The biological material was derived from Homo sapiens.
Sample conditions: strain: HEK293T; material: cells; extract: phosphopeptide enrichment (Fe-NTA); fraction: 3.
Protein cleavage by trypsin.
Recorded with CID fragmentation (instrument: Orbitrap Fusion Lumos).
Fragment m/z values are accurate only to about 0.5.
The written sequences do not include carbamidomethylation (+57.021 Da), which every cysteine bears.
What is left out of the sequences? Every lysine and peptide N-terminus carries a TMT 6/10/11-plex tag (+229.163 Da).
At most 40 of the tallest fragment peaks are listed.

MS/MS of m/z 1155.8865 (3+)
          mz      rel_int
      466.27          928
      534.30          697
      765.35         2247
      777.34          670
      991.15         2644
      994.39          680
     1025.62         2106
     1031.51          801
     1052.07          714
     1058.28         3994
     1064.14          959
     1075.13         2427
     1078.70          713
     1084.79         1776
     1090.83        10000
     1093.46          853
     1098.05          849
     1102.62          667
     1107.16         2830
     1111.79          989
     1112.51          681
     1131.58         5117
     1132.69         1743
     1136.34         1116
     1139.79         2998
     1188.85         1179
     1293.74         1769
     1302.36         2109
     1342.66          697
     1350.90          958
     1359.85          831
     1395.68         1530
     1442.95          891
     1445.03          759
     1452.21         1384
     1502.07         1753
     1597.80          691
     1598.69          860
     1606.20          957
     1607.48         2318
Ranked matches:
- HVIADQEVMETNRVES[Phospho]VEPSENEASK - 85%
Precursor error: -4.6 ppm
Bonds covered: 7 of 25
Protein: Pinin (PNN, Q9H307)
Location: 398-423
Order not fixed by the main ion series: H1-V2, I3-D5, Q6-E15, S16-E18, P19-E21, N22-E23, S25-K26
Fragment annotation: 534.30 y3, 777.34 y5, 1090.83 y8, 1350.90 y21^2, 466.27 b2, 765.35 b5, 991.15 b15^2, 1188.85 b18^2, 1502.07 b24^2, 1597.80 y12-NH3, 1058.28 y17-H3PO4^2, 1302.36 y21-H3PO4^2, 1359.85 y22-H3PO4^2, 1025.62 b16-H3PO4^2, 1139.79 b18-H3PO4^2